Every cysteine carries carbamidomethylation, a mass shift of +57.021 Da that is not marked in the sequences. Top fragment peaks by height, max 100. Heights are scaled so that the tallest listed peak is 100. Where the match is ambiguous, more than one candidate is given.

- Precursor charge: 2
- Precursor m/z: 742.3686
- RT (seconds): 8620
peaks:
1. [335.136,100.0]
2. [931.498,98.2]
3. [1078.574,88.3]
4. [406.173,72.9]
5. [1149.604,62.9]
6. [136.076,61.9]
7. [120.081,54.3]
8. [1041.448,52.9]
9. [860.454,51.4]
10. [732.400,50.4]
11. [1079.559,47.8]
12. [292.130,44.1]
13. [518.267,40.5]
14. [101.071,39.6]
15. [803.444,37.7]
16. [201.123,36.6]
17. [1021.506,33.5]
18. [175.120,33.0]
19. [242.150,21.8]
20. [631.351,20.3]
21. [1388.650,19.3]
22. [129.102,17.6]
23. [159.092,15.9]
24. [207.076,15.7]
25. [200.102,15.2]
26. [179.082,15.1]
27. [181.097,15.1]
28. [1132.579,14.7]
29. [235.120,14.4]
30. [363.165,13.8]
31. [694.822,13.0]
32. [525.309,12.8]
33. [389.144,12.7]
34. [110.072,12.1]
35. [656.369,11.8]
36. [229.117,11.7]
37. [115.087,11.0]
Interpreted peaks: immonium Q at 101.071, immonium F at 120.081, immonium Y at 136.076, y1 at 175.120, a1 at 179.082, int QA at 200.102, b1 at 207.076, int LQ at 242.150, b2 at 335.136, b3-NH3 at 389.144, b3 at 406.173, y4 at 518.267, y5 at 631.351, y6 at 732.400, y7 at 860.454, y8 at 931.498, y9 at 1078.574, y10-NH3 at 1132.579, y10 at 1149.604
Ranking:
#1 (+43.01)-YQAFAQTLQQSR 85%
Mods: carbamylation on the N-terminus
Formula: C64H98N20O21
Calculated monoisotopic mass: 1482.7215 Da
Bond coverage: 9 of 11

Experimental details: The digesting enzyme was trypsin. Recorded on Q Exactive.